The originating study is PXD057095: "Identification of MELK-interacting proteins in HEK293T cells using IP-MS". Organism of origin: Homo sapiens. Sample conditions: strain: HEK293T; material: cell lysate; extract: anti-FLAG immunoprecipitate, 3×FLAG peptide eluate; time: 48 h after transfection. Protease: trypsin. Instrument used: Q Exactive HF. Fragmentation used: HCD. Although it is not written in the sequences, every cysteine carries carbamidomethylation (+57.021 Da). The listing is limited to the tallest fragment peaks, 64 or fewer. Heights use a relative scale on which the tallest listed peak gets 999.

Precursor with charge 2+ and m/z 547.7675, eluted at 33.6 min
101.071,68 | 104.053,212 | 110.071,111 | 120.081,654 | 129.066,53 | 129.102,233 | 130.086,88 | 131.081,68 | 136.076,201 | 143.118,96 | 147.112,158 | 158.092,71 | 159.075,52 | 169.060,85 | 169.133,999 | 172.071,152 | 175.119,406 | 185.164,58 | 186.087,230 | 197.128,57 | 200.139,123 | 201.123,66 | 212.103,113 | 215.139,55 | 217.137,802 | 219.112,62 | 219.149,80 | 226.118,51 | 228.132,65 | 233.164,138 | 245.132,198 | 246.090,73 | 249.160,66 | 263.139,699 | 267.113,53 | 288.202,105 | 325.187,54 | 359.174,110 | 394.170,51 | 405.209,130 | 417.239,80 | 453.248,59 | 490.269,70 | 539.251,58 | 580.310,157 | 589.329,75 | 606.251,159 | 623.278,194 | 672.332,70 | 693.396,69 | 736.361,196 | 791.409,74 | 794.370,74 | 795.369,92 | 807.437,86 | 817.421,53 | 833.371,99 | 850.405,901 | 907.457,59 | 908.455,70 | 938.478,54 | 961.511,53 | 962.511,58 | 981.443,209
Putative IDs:
1. LMNLW[+31.9898]TER: 90%
Modifications: dioxidation on W5; Chemical formula: C47H75N13O15S; Mass error: -2.0 ppm; Matched intensity: 37%; From protein: Kinesin-like protein KIF11 (KIF11, P52732); Precursor neutral mass: 1093.520 Da; Order not fixed by the main ion series: T6-E7
Peaks accounted for: 175.119 -> y1+, 405.209 -> y3+, 623.278 -> y4+, 736.361 -> y5+, 850.405 -> y6+, 981.443 -> y7+, 245.132 -> b2+, 359.174 -> b3+, 158.092 -> y1-NH3+, 606.251 -> y4-NH3+, 833.371 -> y6-NH3+, 217.137 -> a2+, 539.251 -> parent-NH3++, 104.053 -> imm(M)